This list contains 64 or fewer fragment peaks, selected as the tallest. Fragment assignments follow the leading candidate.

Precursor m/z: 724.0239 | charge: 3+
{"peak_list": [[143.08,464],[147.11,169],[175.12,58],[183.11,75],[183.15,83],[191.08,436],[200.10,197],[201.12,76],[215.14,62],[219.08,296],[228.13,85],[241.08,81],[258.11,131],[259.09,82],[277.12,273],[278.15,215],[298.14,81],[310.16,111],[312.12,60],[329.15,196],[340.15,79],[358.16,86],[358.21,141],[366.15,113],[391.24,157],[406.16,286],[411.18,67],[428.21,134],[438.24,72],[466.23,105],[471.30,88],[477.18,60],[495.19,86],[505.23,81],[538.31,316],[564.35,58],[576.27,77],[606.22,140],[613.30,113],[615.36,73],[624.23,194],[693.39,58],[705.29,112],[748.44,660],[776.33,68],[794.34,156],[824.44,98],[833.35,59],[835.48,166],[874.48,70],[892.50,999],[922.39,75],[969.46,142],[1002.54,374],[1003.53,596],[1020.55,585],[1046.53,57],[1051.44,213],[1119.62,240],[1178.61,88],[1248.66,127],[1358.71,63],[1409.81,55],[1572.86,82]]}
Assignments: 147.11 is y1 +K; 278.15 is y2 +M; 391.24 is y3 +L; 538.31 is y4 +F; 748.44 is y6 +PI; 835.48 is y7 +S; 892.50 is y8 +G; 1020.55 is y9 +Q; 1119.62 is y10 +V; 1248.66 is y11 +E; 219.08 is b2 +SM; 366.15 is b3 +F; 495.19 is b4 +E; 624.23 is b5 +E; 794.34 is b7 +VA; 922.39 is b8 +Q; 1051.44 is b9 +E; 874.48 is y8-H2O; 438.24 is y8-NH3++; 1002.54 is y9-H2O; 1003.53 is y9-NH3; 1358.71 is y12-H2O; 477.18 is b4-H2O; 606.22 is b5-H2O; 705.29 is b6-H2O; 776.33 is b7-H2O; 191.08 is a2; 200.10 is int. AQ; 228.13 is int. VQ; 241.08 is int. EE-H2O; 258.11 is int. QE; 259.09 is int. EE; 277.12 is int. FE; 329.15 is int. AQE; 340.15 is int. EEV-H2O; 358.16 is int. EEV; 358.21 is int. PIF; 406.16 is int. FEE; 428.21 is int. EVAQ; 471.30 is int. PIFL; 505.23 is int. FEEV
Putative IDs:
#1 SMFEEVAQEVQGSPIFLMK	0.99
Modified residues: none
Formula: C97H152N22O30S2
Mass error: +0.6 ppm
Backbone bonds with an ion: 15 of 18
From protein: Acetyl-CoA carboxylase (pod-2, H2L0M0)
Species: Caenorhabditis elegans
Order taken from the database: S1-M2, V6-A7, P14-I15

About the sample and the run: The sample derives from Caenorhabditis elegans. RNA pulldown study to find proteins that read 5-methylcytosine (m5C) and its oxidised derivatives (hm5C, hm5Cm, f5C) in C. elegans. Biotinylated RNA baits carrying modified cytosines in single-strand, double-strand and loop contexts were incubated with whole-worm lysates from gravid adults, with beads-only and unmodified-C baits as controls, in biological triplicate. Sample conditions: material: whole worm lysate, RNA bait pulldown; time: gravid adult; medium: NGM plates with E. coli HB101. The peptides result from digestion with trypsin. The experiment used Q Exactive as its mass spectrometer. Multiply charged fragments may be listed at their singly charged m/z, since the data were charge-deconvoluted.